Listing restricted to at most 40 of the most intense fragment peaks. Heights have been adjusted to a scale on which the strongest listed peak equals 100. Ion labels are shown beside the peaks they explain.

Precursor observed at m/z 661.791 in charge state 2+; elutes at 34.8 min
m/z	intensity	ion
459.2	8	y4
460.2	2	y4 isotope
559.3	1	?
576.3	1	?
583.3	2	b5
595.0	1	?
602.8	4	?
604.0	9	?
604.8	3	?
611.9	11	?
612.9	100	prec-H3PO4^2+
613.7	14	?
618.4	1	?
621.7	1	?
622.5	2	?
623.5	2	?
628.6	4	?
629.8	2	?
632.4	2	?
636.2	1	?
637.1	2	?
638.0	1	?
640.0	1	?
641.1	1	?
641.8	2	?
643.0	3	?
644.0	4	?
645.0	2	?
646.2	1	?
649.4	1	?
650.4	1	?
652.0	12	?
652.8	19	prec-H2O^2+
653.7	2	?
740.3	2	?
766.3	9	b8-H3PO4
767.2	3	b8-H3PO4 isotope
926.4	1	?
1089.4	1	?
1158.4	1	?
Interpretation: (-17.03)-QRESVGGS(+79.97)PQSK, probability 0.90
Formula: C50H84N17O23P
Share of listed intensity explained: 59%
Bonds covered: 2 of 11
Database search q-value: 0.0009
Protein match: Dematin (Dmtn, Q9WV69)
Species: Mus musculus
Precursor neutral mass: 1321.567 Da

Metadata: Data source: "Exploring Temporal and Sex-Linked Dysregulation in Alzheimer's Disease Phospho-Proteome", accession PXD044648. Sample: Mus musculus. The digest was prepared with trypsin. Mass spectrometer LTQ Orbitrap Elite, fragmentation CID. Fragment masses are of low resolution, good to about 0.5 m/z.